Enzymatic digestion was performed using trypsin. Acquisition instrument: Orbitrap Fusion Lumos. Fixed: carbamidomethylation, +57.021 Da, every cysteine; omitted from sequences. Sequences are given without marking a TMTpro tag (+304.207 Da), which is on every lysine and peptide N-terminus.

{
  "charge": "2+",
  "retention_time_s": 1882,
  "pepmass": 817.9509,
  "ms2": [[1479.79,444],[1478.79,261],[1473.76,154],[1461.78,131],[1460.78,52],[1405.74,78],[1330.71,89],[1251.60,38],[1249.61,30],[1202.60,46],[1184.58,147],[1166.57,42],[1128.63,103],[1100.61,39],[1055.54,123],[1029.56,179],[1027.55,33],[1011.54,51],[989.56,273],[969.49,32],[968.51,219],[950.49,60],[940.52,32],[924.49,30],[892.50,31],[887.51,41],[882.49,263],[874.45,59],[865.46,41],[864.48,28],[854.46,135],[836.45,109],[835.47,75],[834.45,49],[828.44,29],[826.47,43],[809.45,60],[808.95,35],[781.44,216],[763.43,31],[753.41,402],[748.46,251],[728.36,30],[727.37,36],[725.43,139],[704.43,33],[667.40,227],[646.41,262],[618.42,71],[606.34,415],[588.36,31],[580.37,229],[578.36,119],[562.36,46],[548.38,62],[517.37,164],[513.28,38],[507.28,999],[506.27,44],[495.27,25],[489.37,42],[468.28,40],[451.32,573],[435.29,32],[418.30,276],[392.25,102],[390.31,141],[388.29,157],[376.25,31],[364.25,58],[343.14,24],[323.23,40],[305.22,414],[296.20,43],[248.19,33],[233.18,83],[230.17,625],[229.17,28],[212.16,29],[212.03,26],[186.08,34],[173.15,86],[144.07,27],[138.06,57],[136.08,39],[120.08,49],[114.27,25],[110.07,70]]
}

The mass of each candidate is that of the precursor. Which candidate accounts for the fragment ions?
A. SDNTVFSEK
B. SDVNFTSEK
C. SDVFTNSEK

It is C, SDVFTNSEK.

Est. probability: 99%
Annotated peaks:
- Imm-F, 120.08
- intact tag, 305.22
- a1+, 364.25
- b1+, 392.25
- y1+, 451.32
- y6-H2O++, 506.27
- b2+, 507.28
- y2-H2O+, 562.36
- y2+, 580.37
- b3+, 606.34
- y3+, 667.40
- b4+, 753.41
- y4-H2O+, 763.43
- y4+, 781.44
- parent-H2O++, 808.95
- parent-H2O++ 13C, 809.45
- a5+, 826.47
- b5-H2O+, 836.45
- b5+, 854.46
- y5-H2O+, 864.48
- y5-NH3+, 865.46
- y5+, 882.49
- b6-H2O+, 950.49
- b6+, 968.51
- a7+, 1027.55
- y6+, 1029.56
- b7+, 1055.54
- y7+, 1128.63
- b8-H2O+, 1166.57
- b8+, 1184.58
Further peaks fit a co-eluting peptide: LVEPGSPAEK (2+, m/z 817.99): b2+ 517.37, b3+ 646.41, y4+ 748.46, y6+ 892.50, y7+ 989.56